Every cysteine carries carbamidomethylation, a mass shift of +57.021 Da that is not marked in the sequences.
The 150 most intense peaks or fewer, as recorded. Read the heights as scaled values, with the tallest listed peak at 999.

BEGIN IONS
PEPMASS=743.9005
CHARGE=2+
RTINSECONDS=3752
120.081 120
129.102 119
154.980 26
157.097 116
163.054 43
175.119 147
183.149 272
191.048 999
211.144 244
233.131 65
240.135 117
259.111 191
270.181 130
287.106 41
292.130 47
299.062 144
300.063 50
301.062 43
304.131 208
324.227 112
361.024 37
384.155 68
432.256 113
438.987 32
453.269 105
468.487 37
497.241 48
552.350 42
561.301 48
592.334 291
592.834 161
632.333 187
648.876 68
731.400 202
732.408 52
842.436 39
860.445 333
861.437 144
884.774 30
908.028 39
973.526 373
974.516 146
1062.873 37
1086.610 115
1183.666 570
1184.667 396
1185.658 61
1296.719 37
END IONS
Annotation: 175.119 (y1), 432.256 (y3), 561.301 (y4), 632.333 (y5), 731.400 (y6), 860.445 (y7), 973.526 (y8), 1086.610 (y9), 1183.666 (y10), 592.334 (y10++), 648.876 (y11++), 191.048 (b1), 304.131 (b2), 842.436 (y7-H2O), 240.135 (b2-CH4SO), 163.054 (a1), 183.149 (internal LP-CO), 211.144 (internal LP), 324.227 (internal LPL), 453.269 (internal PLLE), 592.834 (y10++ 13C), 732.408 (y6 13C), 1184.667 (y10 13C)
Ranking:
1. (carb)-M(ox)LPLLEVAEKER: near certain, 99%
Modifications: carbamylation on the N-terminus and oxidation on M1 | Elemental formula: C64H111N17O21S | Error: +0.2 ppm | Matched intensity: 74% | Cleavages seen: 10 of 11 | Protein's organism: Homo sapiens | Measured neutral mass: 1485.786 Da | Stretches of unproven order: K10-E11

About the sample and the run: Species of origin: Homo sapiens. Experimental condition: material: lung tissue; clinical group: adjacent non-tumor lung; method: label-free LC-MS/MS, Q Exactive, basic reversed-phase fractionation; fraction: bRPLC fraction 01. The digestion used trypsin. The data were collected using HCD fragmentation.